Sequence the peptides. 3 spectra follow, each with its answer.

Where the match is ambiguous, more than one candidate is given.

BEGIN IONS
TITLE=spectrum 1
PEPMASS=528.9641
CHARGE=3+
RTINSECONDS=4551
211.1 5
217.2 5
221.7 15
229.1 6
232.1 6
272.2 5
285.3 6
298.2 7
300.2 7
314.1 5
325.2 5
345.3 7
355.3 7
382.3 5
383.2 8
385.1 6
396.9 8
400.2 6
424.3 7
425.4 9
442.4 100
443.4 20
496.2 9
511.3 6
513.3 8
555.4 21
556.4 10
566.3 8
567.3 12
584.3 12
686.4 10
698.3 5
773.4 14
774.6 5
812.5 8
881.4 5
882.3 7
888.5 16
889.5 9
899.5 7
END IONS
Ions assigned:
| m/z | ion |
|---|---|
| 232.1 | y2 |
| 345.3 | y3 |
| 442.4 | y4 |
| 221.7 | y4++ |
| 555.4 | y5 |
| 686.4 | y6 |
| 773.4 | y7 |
| 888.5 | y8 |
| 400.2 | b4 |
| 513.3 | b5 |
| 584.3 | b6 |
| 812.5 | b8 |
| 899.5 | b9 |
| 424.3 | y4-H2O |
| 382.3 | b4-H2O |
| 383.2 | b4-NH3 |
| 496.2 | b5-NH3 |
| 566.3 | b6-H2O |
| 567.3 | b6-NH3 |
| 443.4 | y4 13C |
| 556.4 | y5 13C |
| 774.6 | y7 13C |
| 889.5 | y8 13C |
First choice: QTGLIAIDSMIPIGR, firm

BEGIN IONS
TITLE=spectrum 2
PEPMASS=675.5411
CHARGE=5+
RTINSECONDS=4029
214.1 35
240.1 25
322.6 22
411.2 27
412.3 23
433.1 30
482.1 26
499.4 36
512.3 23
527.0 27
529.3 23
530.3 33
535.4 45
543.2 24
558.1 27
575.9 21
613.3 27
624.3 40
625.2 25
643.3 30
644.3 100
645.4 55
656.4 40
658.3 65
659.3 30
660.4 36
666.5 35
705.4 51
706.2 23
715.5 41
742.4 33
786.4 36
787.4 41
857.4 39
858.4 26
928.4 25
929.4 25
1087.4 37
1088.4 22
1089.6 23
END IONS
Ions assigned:
| m/z | ion |
|---|---|
| 644.3 | y6 |
| 322.6 | y6++ |
| 715.5 | y7 |
| 786.4 | y8 |
| 857.4 | y9 |
| 928.4 | y10 |
| 705.4 | y17++ |
| 214.1 | b2 |
| 543.2 | b5 |
| 656.4 | b6 |
| 787.4 | b7 |
| 530.3 | y5-NH3 |
| 645.4 | y6 13C |
| 858.4 | y9 13C |
First choice: NVTDLIMNVGAGGGGGAPVAAAAPAAGGGAAAAAPAAEEK, good

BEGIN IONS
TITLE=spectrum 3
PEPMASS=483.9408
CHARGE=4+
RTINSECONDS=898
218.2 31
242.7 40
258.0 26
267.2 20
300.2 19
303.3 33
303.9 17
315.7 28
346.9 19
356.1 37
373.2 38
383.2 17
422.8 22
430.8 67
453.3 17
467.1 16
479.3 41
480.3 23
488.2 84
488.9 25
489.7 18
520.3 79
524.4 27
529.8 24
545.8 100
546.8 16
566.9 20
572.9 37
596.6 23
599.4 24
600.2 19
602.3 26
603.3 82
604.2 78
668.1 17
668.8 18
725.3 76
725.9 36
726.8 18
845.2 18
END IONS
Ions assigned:
| m/z | ion |
|---|---|
| 218.2 | y2 |
| 346.9 | y3 |
| 242.7 | y4++ |
| 599.4 | y5 |
| 300.2 | y5++ |
| 845.2 | y14++ |
| 315.7 | b5++ |
| 373.2 | b6++ |
| 430.8 | b7++ |
| 488.2 | b8++ |
| 545.8 | b9++ |
| 603.3 | b10++ |
| 668.1 | b11++ |
| 725.3 | b12++ |
| 529.8 | b13+++ |
| 572.9 | b14+++ |
| 383.2 | b3-NH3 |
| 602.3 | a5 |
First choice: SRRDDDDDDDEDHEAK, firm

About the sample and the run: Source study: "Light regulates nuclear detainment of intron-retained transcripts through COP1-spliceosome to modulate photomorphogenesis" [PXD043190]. The sample derives from Arabidopsis thaliana. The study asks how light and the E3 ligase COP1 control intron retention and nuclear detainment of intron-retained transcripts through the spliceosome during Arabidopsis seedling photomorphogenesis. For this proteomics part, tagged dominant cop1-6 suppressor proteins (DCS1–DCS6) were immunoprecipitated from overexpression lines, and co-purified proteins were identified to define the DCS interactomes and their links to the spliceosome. Recorded for this sample: genotype: DCS5 overexpression (YFP tag); treatment: immunoprecipitation bait DCS5 (YFP tag). The enzyme used for digestion was trypsin. Instrument and fragmentation method: Orbitrap Fusion, HCD. Fragments were measured at unit resolution, so match them within 0.5 m/z.